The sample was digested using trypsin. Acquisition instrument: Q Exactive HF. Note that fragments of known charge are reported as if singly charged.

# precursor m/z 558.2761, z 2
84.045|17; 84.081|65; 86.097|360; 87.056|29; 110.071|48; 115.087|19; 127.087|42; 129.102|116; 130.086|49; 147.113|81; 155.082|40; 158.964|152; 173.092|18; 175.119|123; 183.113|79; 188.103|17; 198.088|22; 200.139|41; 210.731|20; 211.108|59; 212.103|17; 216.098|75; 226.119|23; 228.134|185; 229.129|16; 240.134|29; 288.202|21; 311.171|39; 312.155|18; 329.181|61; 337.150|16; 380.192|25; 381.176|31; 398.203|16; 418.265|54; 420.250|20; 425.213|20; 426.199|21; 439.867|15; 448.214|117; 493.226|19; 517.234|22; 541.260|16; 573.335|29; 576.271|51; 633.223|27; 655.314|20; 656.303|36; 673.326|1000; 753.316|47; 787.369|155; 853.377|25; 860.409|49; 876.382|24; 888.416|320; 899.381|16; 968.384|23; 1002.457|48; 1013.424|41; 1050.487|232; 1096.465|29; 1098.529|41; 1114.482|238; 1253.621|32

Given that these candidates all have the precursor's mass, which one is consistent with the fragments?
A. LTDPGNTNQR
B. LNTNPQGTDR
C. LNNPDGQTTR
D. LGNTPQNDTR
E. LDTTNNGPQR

Candidate B: LNTNPQGTDR. b and y ions matched in the spectrum: 2 for A, 9 for B, 4 for C, 2 for D and 2 for E.

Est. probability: 99%
Interpreted peaks: imm(Q-NH3) at 84.045 | imm(L/I) at 86.097 | imm(N) at 87.056 | y1 at 175.119 | NT-CO internal at 188.103 | NT-H2O internal at 198.088 | a2 at 200.139 | b2-NH3 at 211.108 | NP internal at 212.103 | NT internal at 216.098 | PQ internal at 226.119 | b2 at 228.134 | b3-H2O at 311.171 | b3-NH3 at 312.155 | b3 at 329.181 | b4-H2O at 425.213 | b4-NH3 at 426.199 | y4 at 448.214 | y5 at 576.271 | y6-H2O at 655.314 | y6-NH3 at 656.303 | y6 at 673.326 | y7 at 787.369 | y8 at 888.416 | y9 at 1002.457